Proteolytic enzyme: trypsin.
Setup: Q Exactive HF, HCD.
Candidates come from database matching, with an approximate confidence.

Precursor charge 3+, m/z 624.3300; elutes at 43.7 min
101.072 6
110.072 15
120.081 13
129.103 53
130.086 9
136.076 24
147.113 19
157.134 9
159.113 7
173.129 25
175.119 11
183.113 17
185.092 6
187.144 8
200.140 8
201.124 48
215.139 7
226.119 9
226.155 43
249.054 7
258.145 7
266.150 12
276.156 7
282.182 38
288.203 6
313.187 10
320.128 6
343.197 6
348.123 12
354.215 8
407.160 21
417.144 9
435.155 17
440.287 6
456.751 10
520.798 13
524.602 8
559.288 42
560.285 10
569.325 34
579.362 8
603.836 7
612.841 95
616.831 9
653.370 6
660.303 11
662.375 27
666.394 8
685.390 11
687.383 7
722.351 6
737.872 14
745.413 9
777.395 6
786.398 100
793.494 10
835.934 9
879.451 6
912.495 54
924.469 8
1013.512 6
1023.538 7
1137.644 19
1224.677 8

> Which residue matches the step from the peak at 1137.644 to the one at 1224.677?
That is a gap of 87.033, so it matches serine (S) (residue mass 87.032).

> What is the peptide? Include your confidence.
LSVPC[Trioxidation]VSPKPQKPWEK (confidence 0.90)

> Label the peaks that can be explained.
101.072  immonium Q
129.103  y1-H2O
130.086  y1-NH3
147.113  y1
173.129  a2
183.113  b2-H2O
185.092  int(SP)
201.124  b2
226.119  int(PQ)
226.155  int(PK)
249.054  int(PC[Trioxidation])
258.145  y2-H2O
276.156  y2
282.182  b3-H2O
313.187  int(SPK)
348.123  int(VPC[Trioxidation])
354.215  int(KPQ)
435.155  int(SVPC[Trioxidation])
456.751  y7^2
520.798  y8^2
524.602  y13^3
559.288  y4
569.325  y9^2
579.362  int(PKPQK)
603.836  y10-H2O^2
612.841  y10^2
653.370  y11-H2O^2
660.303  int(PC[Trioxidation]VSPK)
662.375  y11^2
687.383  y5
737.872  y12^2
777.395  y13-H2O^2
786.398  y13^2
835.934  y14^2
879.451  y15^2
912.495  y7
1137.644  y9
1224.677  y10